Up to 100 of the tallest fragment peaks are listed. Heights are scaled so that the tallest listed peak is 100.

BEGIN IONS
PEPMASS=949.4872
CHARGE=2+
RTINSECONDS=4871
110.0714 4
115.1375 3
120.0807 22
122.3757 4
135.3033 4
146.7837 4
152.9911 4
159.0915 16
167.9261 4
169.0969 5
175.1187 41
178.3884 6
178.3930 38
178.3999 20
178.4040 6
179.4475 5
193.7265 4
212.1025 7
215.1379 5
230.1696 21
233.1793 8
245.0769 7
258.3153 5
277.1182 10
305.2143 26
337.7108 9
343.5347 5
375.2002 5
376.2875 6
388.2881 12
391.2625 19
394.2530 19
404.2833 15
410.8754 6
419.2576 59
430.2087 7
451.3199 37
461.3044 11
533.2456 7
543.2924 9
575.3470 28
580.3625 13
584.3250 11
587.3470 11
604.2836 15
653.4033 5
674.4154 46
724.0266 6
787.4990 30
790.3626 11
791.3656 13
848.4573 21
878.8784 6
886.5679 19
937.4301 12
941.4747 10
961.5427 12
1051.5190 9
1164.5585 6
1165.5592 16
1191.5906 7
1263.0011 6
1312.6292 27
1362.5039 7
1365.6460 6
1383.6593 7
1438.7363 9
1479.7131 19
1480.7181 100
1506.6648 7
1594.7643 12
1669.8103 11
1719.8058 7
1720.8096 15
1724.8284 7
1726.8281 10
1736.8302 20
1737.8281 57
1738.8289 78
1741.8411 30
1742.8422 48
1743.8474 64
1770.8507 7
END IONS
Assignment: [TMTpro]-NPAFNLFWAGWDR
How sure: 0.99
Calculated mass: 1896.9596 Da
Matched intensity: 24%
From protein: Protease 1 (P15636)
Location: 329-341
Identified fragments: 120.0807 = imm F, 159.0915 = imm W, 175.1187 = y(1), 305.2143 = intact tag, 375.2002 = internal FNL, 391.2625 = a(1), 419.2576 = b(1), 430.2087 = internal PAFN, 533.2456 = y(4), 543.2924 = internal PAFNL, 587.3470 = b(3), 604.2836 = y(5), 790.3626 = y(6), 848.4573 = b(5), 937.4301 = y(7), 961.5427 = b(6), 1164.5585 = y(9), 1365.6460 = y(11)-NH3, 1479.7131 = y(12)

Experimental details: Derived from Saccharomyces cerevisiae. Sample details: strain: W303; material: cells; genotype: wild type; medium: YEPD (yeast extract, peptone, glucose); method: TMT isobaric labelling. Cleaved with trypsin. Precursor fragmentation: HCD.